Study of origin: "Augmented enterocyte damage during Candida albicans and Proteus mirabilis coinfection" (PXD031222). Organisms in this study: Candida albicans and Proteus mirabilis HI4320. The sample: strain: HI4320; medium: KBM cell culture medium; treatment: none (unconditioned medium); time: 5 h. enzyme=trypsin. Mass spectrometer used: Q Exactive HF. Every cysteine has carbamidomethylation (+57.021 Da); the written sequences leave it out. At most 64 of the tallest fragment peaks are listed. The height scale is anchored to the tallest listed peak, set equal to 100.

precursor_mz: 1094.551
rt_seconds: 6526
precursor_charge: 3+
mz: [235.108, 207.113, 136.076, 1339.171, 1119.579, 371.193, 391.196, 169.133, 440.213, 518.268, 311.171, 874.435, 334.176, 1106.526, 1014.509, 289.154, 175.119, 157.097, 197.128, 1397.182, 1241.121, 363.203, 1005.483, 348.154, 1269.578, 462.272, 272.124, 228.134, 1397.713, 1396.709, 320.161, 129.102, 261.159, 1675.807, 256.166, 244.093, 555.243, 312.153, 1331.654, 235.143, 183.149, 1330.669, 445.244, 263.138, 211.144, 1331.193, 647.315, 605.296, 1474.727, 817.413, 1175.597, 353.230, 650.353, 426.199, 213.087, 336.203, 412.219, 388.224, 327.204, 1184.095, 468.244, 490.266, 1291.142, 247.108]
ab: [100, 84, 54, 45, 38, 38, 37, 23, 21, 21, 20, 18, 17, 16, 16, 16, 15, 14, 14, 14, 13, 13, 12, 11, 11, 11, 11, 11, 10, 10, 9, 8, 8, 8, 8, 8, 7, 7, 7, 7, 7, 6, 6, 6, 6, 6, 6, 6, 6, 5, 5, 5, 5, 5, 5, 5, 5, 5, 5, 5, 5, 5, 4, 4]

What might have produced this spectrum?
AYVGVDPVNEPIPVRPTAHYTMGGIETNQR
Estimated probability: 99%
Runners-up: none close

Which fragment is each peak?
129.102 -> internal-VG-CO, 136.076 -> Imm-Y, 157.097 -> internal-VG, 169.133 -> internal-PV-CO, 175.119 -> y1, 183.149 -> internal-PI-CO, 197.128 -> internal-PV, 207.113 -> a2, 211.144 -> internal-PI, 213.087 -> internal-DP, 228.134 -> internal-GGI, 235.108 -> b2, 235.143 -> internal-YV-CO, 244.093 -> internal-NE, 256.166 -> internal-VGV, 263.138 -> internal-YV, 272.124 -> internal-GVD, 311.171 -> internal-PVN, 312.153 -> internal-VDP, 320.161 -> internal-YVG, 334.176 -> b3, 353.230 -> internal-PVR, 363.203 -> a4, 371.193 -> internal-VGVD, 391.196 -> b4, 426.199 -> internal-DPVN, 440.213 -> internal-PVNE, 462.272 -> a5, 490.266 -> b5, 518.268 -> y4, 605.296 -> b6, 647.315 -> y5, 650.353 -> internal-PVNEPI, 817.413 -> y7, 874.435 -> y8, 1005.483 -> y9, 1014.509 -> y18++, 1106.526 -> y10, 1119.579 -> y20++, 1175.597 -> y21-NH3++, 1184.095 -> y21++, 1241.121 -> y22++, 1269.578 -> y11, 1330.669 -> y24-NH3++, 1339.171 -> y24++, 1396.709 -> y25++, 1474.727 -> y27++, 1675.807 -> y15

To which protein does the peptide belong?
Fumarate reductase flavoprotein subunit (frdA, B4EWY7, Proteus mirabilis), residues 338 to 367.

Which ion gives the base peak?
m/z 235.108 represents b2, namely the first 2 residues (AY), charge 1+.

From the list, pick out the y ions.
y1, y4, y5, y7, y8, y9, y10, y11, y15, y18, y20, y21, y22, y24, y25 and y27.